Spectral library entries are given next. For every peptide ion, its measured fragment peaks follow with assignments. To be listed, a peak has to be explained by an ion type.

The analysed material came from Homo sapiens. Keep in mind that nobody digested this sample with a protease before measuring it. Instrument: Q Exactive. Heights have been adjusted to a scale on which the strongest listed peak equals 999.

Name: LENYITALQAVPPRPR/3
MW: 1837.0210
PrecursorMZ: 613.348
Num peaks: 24
136.0755 24 Imm-Y
215.1389 130 a2
243.1338 111 b2
250.1184 53 internal NY-CO
278.1132 22 internal NY
294.1819 14 internal VPP
311.6921 28 y5^2+
357.1771 99 b3
391.1962 21 internal NYI
460.7761 15 y8^2+
492.2457 29 internal NYIT
605.3508 62 y5-NH3
622.3763 127 y5
789.9369 44 y14-NH3^2+
792.4819 26 y7
853.9690 22 y15-H2O^2+
1033.6254 50 y9
1104.6638 107 y10
1205.7104 669 y11
1318.7961 557 y12
1481.8582 296 y13
1595.8994 999 y14
1707.9102 75 y15-NH3
1724.9369 290 y15
P(correct): 0.99

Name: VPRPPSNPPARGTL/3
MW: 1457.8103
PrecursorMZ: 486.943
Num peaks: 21
254.1603 57 internal PR
353.2294 21 b3
517.3029 44 y5
535.2963 35 internal PRPPS
614.3613 547 y6
616.3585 67 b6-H2O
634.3666 49 b6
649.3416 127 internal PRPPSN
671.3748 16 y13-H2O^2+
694.3857 25 y7-NH3
711.4137 723 y7
720.4124 71 a7
730.3979 34 b7-H2O
731.3867 25 b7-NH3
748.4088 368 b7
825.4550 15 y8
1106.5938 77 y11
1245.6583 38 y12-NH3
1262.6936 108 y12
1342.7217 156 y13-NH3
1359.7468 999 y13
P(correct): 0.99

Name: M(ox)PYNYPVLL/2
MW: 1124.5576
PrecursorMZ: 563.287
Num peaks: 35
132.1019 167 y1
136.0757 69 Imm-Y
169.1333 30 internal PV-CO
197.1286 30 internal PV
245.0961 30 b2
245.1858 284 y2
261.1236 12 internal PY
278.1130 23 internal YN
310.2119 14 internal PVL
360.1912 16 internal YPV
375.1654 49 internal PYN
390.1477 20 b3-H2O
408.1583 50 b3
441.1759 28 internal YNY
504.1905 12 b4-H2O
505.1718 18 b4-NH3
522.2031 189 b4
538.2296 68 internal PYNY
621.2662 127 b5-CH4SO
657.2700 113 a5
667.2529 39 b5-H2O
668.2406 66 b5-NH3
685.2635 999 b5
718.3218 36 b6-CH4SO
734.3506 19 internal PYNYPV
765.2920 34 b6-NH3
782.3173 113 b6
817.3861 126 b7-CH4SO
853.3932 56 a7
863.3759 26 b7-H2O
864.3615 100 b7-NH3
881.3843 385 b7
930.4674 28 b8-CH4SO
977.4475 10 b8-NH3
994.4740 30 b8
P(correct): 0.99